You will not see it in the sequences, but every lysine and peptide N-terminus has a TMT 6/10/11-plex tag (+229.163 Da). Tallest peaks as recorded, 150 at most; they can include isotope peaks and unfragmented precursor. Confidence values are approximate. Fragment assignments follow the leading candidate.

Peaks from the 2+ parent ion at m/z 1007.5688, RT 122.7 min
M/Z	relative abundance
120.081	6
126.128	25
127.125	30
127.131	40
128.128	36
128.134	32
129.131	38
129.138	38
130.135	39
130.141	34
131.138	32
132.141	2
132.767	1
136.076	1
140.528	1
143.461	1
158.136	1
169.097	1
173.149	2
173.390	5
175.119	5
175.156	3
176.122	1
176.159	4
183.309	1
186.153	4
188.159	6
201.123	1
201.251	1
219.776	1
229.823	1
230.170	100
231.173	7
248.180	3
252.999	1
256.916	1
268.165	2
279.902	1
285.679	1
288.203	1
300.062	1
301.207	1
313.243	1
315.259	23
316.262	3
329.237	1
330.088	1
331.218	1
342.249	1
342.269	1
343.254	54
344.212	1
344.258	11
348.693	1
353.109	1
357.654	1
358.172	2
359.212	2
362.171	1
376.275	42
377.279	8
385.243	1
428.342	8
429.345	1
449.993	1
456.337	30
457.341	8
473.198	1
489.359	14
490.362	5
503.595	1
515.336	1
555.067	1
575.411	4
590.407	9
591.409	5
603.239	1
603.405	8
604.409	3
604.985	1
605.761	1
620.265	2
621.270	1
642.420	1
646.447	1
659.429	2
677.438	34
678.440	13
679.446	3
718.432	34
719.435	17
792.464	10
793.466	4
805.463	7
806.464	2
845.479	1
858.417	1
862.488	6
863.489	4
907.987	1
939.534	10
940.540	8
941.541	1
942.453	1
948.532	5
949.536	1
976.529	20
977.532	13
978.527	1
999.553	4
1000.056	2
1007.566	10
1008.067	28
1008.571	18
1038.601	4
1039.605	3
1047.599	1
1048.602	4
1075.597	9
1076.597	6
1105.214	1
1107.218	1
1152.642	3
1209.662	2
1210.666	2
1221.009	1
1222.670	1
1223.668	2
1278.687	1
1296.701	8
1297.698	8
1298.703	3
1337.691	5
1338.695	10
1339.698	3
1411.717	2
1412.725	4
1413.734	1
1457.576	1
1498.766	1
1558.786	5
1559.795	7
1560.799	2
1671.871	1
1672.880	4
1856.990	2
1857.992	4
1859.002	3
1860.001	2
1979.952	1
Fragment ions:
| m/z | ion |
|---|---|
| 120.08 | imm(F) |
| 126.13 | tag reporter |
| 127.13 | tag reporter |
| 127.13 | tag reporter |
| 128.13 | tag reporter |
| 128.13 | tag reporter |
| 129.13 | tag reporter |
| 129.14 | tag reporter |
| 130.14 | tag reporter |
| 130.14 | tag reporter |
| 131.14 | tag reporter |
| 132.14 | tag reporter isotope |
| 230.17 | whole tag |
| 231.17 | whole tag isotope |
| 315.26 | a1 |
| 316.26 | a1 isotope |
| 343.25 | b1 |
| 344.26 | b1 isotope |
| 358.17 | int. SGNV |
| 362.17 | int. VFD |
| 376.28 | y1 |
| 377.28 | y1 isotope |
| 428.34 | a2 |
| 429.35 | a2 isotope |
| 456.34 | b2 |
| 457.34 | b2 isotope |
| 489.36 | y2 |
| 490.36 | y2 isotope |
| 575.41 | a3 |
| 590.41 | y3 |
| 591.41 | y3 isotope |
| 603.41 | b3 |
| 604.41 | b3 isotope |
| 659.43 | y4-H2O |
| 677.44 | y4 |
| 678.44 | y4 isotope |
| 679.45 | y4 2nd isotope |
| 718.43 | b4 |
| 719.44 | b4 isotope |
| 792.46 | y5 |
| 793.47 | y5 isotope |
| 805.46 | b5 |
| 806.46 | b5 isotope |
| 862.49 | b6 |
| 863.49 | b6 isotope |
| 939.53 | y6 |
| 940.54 | y6 isotope |
| 941.54 | y6 2nd isotope |
| 948.53 | a7 |
| 949.54 | a7 isotope |
| 976.53 | b7 |
| 977.53 | b7 isotope |
| 978.53 | b7 2nd isotope |
| 1007.57 | p 2+ |
| 1038.60 | y7 |
| 1039.61 | y7 isotope |
| 1047.60 | a8 |
| 1075.60 | b8 |
| 1076.60 | b8 isotope |
| 1152.64 | y8 |
| 1209.66 | y9 |
| 1210.67 | y9 isotope |
| 1222.67 | b9 |
| 1223.67 | b9 isotope |
| 1278.69 | y10-H2O |
| 1296.70 | y10 |
| 1297.70 | y10 isotope |
| 1298.70 | y10 2nd isotope |
| 1337.69 | b10 |
| 1411.72 | y11 |
| 1558.79 | y12 |
| 1559.80 | y12 isotope |
| 1560.80 | y12 2nd isotope |
| 1671.87 | y13 |
Peptide call: LIFDSGNVFDSTLK, probability 99%
Modified residues: only the fixed ones; Share of listed intensity explained: 85%; Bonds covered: 13 of 13; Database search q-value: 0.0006; Protein match: Putative thrombospondin (Tsp, Q968S4); Position in protein: 1000-1013; Taxon: Drosophila melanogaster; Residues the ladder does not order: none

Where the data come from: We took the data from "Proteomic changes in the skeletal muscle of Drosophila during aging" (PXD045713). Taxonomy: Drosophila melanogaster. Sample conditions: run type: fraction series; strain: w1118; material: thorax (skeletal muscle), male; mixed conditions: age 1 week and 8 weeks; fraction: 7. Proteolytic enzyme: trypsin. Setup: Orbitrap Fusion, HCD.